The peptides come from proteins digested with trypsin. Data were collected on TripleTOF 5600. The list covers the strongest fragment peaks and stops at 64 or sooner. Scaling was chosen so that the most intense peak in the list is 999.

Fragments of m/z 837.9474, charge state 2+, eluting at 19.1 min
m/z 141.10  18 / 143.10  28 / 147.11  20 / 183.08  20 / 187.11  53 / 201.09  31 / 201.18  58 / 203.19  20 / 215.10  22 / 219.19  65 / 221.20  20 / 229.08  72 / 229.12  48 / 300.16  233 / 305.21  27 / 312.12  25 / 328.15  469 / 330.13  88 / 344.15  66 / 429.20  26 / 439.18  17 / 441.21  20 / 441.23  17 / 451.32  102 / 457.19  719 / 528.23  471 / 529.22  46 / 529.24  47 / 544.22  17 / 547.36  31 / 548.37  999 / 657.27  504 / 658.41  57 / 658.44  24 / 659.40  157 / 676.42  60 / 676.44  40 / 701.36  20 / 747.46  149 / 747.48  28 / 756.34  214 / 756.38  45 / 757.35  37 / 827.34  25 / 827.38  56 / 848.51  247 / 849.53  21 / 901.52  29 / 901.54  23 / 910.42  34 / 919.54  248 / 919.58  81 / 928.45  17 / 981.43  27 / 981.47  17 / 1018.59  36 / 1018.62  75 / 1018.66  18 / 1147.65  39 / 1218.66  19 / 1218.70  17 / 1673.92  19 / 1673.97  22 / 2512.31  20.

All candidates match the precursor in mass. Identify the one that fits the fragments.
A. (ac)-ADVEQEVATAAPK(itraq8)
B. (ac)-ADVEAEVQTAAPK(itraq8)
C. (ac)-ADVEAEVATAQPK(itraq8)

Candidate C.

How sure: 99%
Annotation: y1 451.32, y2 548.37, y3 676.42, y4 747.46, y5 848.51, y6 919.54, y7 1018.62, y8 1147.65, y9 1218.70, b2 229.08, b3 328.15, b4 457.19, b5 528.23, b6 657.27, b7 756.34, b8 827.38, y3-H2O 658.41, y3-NH3 659.40, y6-H2O 901.54, b4-H2O 439.18, b9-H2O 910.42, b10-H2O 981.47, a2 201.09, a3 300.16, a4 429.20, internal-DV-CO 187.11, internal-DV 215.10, whole tag 305.21